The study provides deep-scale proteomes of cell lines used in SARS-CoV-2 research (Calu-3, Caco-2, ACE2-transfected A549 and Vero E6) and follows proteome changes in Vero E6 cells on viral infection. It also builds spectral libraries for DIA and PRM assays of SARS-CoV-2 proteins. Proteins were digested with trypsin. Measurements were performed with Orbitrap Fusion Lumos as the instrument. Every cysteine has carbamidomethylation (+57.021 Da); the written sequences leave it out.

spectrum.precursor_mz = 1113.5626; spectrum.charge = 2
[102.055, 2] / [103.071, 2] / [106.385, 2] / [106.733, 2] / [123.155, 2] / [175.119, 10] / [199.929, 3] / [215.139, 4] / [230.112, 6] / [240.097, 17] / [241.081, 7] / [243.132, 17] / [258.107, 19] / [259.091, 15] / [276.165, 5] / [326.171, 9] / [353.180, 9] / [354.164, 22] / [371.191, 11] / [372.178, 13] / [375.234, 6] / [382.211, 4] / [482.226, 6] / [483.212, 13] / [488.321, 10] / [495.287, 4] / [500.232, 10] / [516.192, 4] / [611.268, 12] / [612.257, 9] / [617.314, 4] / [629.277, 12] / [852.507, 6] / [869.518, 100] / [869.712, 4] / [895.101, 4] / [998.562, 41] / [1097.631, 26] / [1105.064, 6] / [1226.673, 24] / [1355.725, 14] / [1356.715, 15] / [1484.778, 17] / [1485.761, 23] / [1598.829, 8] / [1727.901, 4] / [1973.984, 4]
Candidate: QEIEEIEEEVEPQGVIVTR (confidence 99%)
Modified residues: none; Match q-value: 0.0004; Order not fixed by the main ion series: Q1-E2, I6-E7, P12-V15
Assigned peaks:
- y1+, 175.119
- y2+, 276.165
- y3+, 375.234
- y4+, 488.321
- y8+, 869.518
- y9+, 998.562
- y10+, 1097.631
- y11+, 1226.673
- y12+, 1355.725
- b2+, 258.107
- b3+, 371.191
- b4+, 500.232
- b5+, 629.277
- b2-H2O+, 240.097
- b2-NH3+, 241.081
- b3-H2O+, 353.180
- b3-NH3+, 354.164
- b4-H2O+, 482.226
- b4-NH3+, 483.212
- b5-H2O+, 611.268
- b5-NH3+, 612.257
- a2+, 230.112
- int EI-CO, 215.139
- int EI, 243.132
- int EE, 259.091
- int VEP, 326.171
- int EIE, 372.178
- int PQGV, 382.211
- Imm-E, 102.055